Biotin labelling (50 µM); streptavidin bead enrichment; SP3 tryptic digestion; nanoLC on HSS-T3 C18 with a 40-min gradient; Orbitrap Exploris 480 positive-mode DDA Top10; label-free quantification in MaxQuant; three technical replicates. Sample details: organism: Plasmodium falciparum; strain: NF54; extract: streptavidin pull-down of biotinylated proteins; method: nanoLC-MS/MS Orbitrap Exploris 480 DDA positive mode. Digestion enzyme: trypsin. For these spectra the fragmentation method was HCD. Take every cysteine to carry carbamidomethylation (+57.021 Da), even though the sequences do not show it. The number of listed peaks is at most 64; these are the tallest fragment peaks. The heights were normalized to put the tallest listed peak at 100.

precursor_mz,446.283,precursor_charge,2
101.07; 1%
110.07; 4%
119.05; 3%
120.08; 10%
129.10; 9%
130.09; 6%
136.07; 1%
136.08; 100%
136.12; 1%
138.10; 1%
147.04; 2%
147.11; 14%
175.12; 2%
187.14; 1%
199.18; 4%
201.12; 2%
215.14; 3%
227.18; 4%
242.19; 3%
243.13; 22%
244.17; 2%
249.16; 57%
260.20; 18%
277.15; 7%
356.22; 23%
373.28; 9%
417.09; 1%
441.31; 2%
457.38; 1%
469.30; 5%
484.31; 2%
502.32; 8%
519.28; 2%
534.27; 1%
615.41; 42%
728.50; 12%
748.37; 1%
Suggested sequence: YILEILK
Confidence in the match: 45%
Next best: YLIELIK (40%); YILEIIK (15%)
The I/L forms fit the peaks equally well.
Matched peaks, taking the likeliest candidate: 147.11 y1 +K; 260.20 y2 +L; 373.28 y3 +I; 502.32 y4 +E; 615.41 y5 +L; 728.50 y6 +I; 277.15 b2 +YI; 519.28 b4 +LE; 129.10 y1-18; 130.09 y1-17; 242.19 y2-18; 484.31 y4-18; 249.16 a2; 199.18 internal IL-28; 215.14 internal LE-28; 227.18 internal IL; 243.13 internal LE; 356.22 internal ILE; 469.30 internal ILEI; 136.08 Imm-Y